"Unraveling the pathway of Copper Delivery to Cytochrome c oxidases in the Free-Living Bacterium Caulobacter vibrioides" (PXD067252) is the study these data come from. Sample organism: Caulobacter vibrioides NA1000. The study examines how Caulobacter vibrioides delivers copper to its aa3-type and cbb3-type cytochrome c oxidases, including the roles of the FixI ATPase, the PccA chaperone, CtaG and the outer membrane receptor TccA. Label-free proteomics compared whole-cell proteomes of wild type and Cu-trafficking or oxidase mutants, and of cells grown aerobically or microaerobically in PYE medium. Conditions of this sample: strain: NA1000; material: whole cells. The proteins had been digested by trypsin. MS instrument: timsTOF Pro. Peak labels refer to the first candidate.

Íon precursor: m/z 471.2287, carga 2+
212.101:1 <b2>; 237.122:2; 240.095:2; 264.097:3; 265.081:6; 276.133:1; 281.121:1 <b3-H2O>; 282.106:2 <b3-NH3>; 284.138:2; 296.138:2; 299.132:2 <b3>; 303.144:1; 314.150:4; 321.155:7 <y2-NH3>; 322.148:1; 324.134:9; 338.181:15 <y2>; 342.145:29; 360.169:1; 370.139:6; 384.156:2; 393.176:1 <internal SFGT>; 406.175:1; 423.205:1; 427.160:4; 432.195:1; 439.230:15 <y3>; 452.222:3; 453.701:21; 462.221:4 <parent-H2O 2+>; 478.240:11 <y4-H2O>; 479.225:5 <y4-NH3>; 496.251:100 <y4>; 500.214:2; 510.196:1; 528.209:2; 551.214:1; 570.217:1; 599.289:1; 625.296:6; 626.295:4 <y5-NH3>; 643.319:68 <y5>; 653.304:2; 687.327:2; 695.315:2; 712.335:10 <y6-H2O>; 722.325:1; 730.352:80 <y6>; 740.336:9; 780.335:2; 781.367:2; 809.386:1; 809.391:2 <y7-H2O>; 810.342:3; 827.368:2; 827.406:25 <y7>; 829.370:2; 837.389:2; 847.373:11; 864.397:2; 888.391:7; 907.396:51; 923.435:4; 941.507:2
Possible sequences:
1. NPSFGTYR	0.99
Formula: C42H60N12O13
Calculated monoisotopic mass: 940.4403 Da
Precursor mass error: +2.7 ppm
Explained intensity: 61%
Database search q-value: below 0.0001
Residues the ladder does not order: Y7-R8